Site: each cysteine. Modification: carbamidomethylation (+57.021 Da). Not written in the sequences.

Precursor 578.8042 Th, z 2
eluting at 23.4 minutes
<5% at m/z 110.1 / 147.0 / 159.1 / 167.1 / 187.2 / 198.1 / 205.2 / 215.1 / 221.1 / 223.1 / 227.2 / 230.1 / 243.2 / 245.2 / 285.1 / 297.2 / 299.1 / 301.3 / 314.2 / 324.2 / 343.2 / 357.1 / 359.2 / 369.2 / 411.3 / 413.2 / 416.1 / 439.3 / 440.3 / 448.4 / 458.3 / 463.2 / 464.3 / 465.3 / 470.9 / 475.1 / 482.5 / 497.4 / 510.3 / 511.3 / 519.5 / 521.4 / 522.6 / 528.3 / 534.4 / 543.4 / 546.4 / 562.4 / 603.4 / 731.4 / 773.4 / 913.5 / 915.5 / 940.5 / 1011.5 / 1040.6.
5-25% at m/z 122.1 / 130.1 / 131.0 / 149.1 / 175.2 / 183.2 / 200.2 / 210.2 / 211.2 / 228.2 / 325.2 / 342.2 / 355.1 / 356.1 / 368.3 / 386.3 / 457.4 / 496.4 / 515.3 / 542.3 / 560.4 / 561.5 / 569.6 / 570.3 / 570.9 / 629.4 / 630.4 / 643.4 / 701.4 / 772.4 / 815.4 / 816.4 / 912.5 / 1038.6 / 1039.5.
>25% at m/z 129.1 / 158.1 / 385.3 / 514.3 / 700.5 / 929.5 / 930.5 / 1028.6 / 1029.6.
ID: KVNDADEPLR (confidence 99%)
Mods: none; Calculated mass: 1155.5884 Da; Matched intensity: 56%; Bond coverage: 8 of 9; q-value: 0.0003; Precursor neutral mass: 1155.594 Da
Fragment ions:
175.2	y1
200.2	a2
210.2	b2-H2O
228.2	b2
314.2	a3
324.2	b3-H2O
325.2	b3-NH3
342.2	b3
368.3	y3-NH3
369.2	y3-NH3 13C
385.3	y3
386.3	y3 13C
439.3	b4-H2O
440.3	b4-NH3
457.4	b4
510.3	b5-H2O
514.3	y4
515.3	y4 13C
528.3	b5
629.4	y5
630.4	y5 13C
643.4	b6
700.5	y6
701.4	y6 13C
772.4	b7
773.4	b7 13C
815.4	y7
816.4	y7 13C
912.5	y8-NH3
913.5	y8-NH3 13C
929.5	y8
930.5	y8 13C
1011.5	y9-NH3
1028.6	y9
1029.6	y9 13C

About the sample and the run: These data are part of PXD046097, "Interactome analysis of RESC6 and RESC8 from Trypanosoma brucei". The sample originates from Trypanosoma brucei. The study asks how the organizer protein RESC14 shapes protein interactions within the RNA editing substrate binding complex in Trypanosoma brucei mitochondria. RESC6 and RESC8 were TurboID-tagged in a RESC14 RNAi background, biotinylated mitochondrial proteins were pulled down with streptavidin, and the parental 29-13 cells served as the negative control. Digestion of the proteins employed trypsin. Fragmentation was carried out by HCD, with Orbitrap Fusion Lumos as the instrument. The fragment scans are low resolution (about ±0.5 m/z).